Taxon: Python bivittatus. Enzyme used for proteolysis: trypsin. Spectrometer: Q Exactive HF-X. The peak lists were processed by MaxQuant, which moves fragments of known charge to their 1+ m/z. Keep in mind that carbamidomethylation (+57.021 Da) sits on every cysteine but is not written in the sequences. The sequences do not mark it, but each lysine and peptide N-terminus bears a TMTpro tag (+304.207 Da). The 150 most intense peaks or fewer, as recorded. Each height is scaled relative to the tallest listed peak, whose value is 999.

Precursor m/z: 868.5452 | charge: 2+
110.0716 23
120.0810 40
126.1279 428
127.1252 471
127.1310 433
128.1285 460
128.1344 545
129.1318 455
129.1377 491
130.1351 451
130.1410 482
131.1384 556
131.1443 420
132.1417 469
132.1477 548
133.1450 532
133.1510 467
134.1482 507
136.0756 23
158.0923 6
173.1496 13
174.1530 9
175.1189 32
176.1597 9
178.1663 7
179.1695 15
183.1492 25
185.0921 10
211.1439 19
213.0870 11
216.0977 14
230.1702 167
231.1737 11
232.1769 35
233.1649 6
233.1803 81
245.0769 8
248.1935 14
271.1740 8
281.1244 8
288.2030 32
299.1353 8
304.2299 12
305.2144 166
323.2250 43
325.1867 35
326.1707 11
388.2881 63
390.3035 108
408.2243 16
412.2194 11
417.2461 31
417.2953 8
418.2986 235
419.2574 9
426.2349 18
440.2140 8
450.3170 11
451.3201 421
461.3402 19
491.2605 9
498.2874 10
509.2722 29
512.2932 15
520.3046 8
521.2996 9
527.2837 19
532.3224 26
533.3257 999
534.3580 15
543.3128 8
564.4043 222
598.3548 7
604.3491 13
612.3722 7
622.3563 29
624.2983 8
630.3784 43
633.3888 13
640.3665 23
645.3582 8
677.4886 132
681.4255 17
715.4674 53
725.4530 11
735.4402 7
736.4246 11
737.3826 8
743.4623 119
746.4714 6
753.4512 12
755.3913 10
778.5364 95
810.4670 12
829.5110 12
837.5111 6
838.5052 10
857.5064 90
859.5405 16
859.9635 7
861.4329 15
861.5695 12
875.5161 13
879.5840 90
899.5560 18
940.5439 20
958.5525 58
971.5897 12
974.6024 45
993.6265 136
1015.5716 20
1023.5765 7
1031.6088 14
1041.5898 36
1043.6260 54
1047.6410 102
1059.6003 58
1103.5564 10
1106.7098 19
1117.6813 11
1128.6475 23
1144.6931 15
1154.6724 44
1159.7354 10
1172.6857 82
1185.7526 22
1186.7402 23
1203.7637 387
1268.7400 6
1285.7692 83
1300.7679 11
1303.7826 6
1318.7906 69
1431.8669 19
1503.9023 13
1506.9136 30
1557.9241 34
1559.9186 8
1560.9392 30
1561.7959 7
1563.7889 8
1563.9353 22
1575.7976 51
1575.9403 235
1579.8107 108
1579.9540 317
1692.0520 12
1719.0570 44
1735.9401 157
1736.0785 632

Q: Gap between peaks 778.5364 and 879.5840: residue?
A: Peak-to-peak difference 101.0476; matches threonine (T), residue mass 101.0477.

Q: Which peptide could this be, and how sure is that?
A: LDPINTTLLK, 99%

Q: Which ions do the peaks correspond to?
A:
126.1279	reporter ion
127.1252	reporter ion
127.1310	reporter ion
128.1285	reporter ion
128.1344	reporter ion
129.1318	reporter ion
129.1377	reporter ion
130.1351	reporter ion
130.1410	reporter ion
131.1384	reporter ion
131.1443	reporter ion
132.1417	reporter ion
132.1477	reporter ion
133.1450	reporter ion
133.1510	reporter ion
134.1482	reporter ion
183.1492	int(PI-CO)
185.0921	int(DP-CO)
211.1439	int(PI)
213.0870	int(DP)
216.0977	int(NT)
305.2144	tag ion
325.1867	int(PIN)
326.1707	int(DPI)
390.3035	a_1
418.2986	b_1
426.2349	int(PINT)
440.2140	int(DPIN)
451.3201	y_1
527.2837	int(PINTT)
533.3257	b_2
564.4043	y_2
612.3722	b_3-H2O
630.3784	b_3
640.3665	int(PINTTL)
677.4886	y_3
715.4674	a_4
725.4530	b_4-H2O
743.4623	b_4
778.5364	y_4
829.5110	a_5
857.5064	b_5
859.5405	precursor-H2O²⁺
861.5695	y_5-H2O
879.5840	y_5
940.5439	b_6-H2O
958.5525	b_6
993.6265	y_6
1031.6088	a_7
1041.5898	b_7-H2O
1059.6003	b_7
1106.7098	y_7
1144.6931	a_8
1154.6724	b_8-H2O
1172.6857	b_8
1185.7526	y_8-H2O
1186.7402	y_8-NH3
1203.7637	y_8
1268.7400	b_9-NH3
1285.7692	b_9
1318.7906	y_9
1736.0785	precursor

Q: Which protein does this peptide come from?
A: Protein NDRG3 isoform X1 (NDRG3, A0A9F5IL41), residues 277 to 286.

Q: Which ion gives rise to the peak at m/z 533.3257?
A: Ion: b_2. m/z: 533.3257. Corresponds to the first 2 residues (LD), charge 1+.

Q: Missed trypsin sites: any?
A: Zero missed sites.

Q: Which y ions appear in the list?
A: y1, y2, y3, y4, y5, y6, y7, y8 and y9.